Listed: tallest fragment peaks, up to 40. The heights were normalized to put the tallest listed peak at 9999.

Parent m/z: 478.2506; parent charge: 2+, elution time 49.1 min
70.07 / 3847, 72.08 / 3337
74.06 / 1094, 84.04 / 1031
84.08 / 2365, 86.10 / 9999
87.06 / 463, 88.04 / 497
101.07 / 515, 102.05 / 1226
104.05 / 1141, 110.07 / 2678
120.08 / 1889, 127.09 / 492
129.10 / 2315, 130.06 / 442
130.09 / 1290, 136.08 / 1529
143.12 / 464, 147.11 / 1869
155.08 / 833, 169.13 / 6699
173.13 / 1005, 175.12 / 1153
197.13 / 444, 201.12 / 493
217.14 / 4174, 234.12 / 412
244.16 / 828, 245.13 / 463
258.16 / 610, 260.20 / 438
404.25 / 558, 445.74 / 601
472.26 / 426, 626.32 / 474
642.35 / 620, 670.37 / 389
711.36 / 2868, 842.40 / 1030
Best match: LMGSYGSLK, 0.99
Mods: none
Theoretical neutral mass: 954.4845 Da
Precursor mass error: +2.3 ppm
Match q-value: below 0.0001
Protein match: Calpain 12 (capn12, A0A671VZW4)
Measured neutral mass: 954.487 Da
Fragment ions: 86.10 (imm L/I), 217.14 (a2), 711.36 (y7), 84.08 (imm K-NH3), 129.10 (y1-H2O), 147.11 (y1), 136.08 (imm Y), 130.09 (y1-NH3), 104.05 (imm M), 842.40 (y8), 173.13 (internal-SL-CO), 404.25 (y4), 201.12 (internal-SL), 245.13 (b2), 260.20 (y2)

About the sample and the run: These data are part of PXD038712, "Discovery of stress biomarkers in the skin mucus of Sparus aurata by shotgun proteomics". Organism: Sparus aurata. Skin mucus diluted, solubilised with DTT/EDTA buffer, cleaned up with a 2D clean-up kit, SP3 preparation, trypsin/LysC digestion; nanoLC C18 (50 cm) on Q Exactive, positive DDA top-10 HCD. Experimental condition: material: skin mucus; treatment: hypoxia. The sample was digested using trypsin. Tandem mass spectra were obtained on Q Exactive.